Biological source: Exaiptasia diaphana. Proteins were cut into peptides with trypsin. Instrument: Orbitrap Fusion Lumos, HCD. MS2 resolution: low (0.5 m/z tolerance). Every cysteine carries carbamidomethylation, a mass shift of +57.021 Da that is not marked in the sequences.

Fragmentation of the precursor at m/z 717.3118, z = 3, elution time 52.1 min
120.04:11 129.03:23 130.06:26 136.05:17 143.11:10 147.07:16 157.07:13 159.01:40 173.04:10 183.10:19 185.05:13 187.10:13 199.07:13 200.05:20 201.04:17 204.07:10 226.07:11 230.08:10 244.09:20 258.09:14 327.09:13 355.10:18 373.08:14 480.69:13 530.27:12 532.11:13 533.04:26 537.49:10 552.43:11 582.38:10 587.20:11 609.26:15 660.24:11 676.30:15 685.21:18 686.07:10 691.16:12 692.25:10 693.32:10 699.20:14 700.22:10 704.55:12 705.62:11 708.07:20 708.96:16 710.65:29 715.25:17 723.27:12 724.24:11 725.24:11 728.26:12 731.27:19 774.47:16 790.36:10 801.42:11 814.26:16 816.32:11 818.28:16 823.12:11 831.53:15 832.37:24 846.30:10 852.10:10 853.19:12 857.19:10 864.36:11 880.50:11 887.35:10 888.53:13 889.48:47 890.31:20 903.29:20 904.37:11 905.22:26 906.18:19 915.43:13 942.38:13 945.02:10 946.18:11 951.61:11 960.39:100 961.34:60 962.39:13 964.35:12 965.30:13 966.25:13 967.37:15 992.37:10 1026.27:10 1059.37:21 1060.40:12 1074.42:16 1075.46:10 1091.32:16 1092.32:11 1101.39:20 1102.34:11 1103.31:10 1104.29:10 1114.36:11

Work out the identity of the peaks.
- 120.04: imm. F
- 129.03: a2 or y1-H2O
- 147.07: y1
- 157.07: b2
- 159.01: imm. W
- 226.07: b3-H2O
- 244.09: b3
- 355.10: b4-H2O
- 373.08: b4
- 480.69: y10(2+)
- 530.27: y4
- 587.20: y5
- 731.27: y7
- 846.30: y8
- 889.48: y16(2+)
- 903.29: y9
- 904.37: y9 iso1
- 905.22: b8
- 906.18: b8 iso1
- 960.39: y10
- 961.34: y10 iso1
- 1059.37: y11
- 1060.40: y11 iso1
- 1091.32: b9
- 1092.32: b9 iso1

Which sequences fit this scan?
VGSEPCCDWVGGDGSGHFVK
Confidence in the match: very strong, 99%
Other possibilities: -

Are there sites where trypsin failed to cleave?
No.

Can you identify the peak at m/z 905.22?
The m/z 905.22 peak is b8, meaning the first 8 residues (VGSEPCCD), charge 1+.

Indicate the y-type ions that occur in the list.
y1, y4, y5, y7, y8, y9, y10, y11 and y16.

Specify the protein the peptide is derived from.
6-phosphogluconate dehydrogenase, decarboxylating (A0A913XDB8), residues 167 to 186.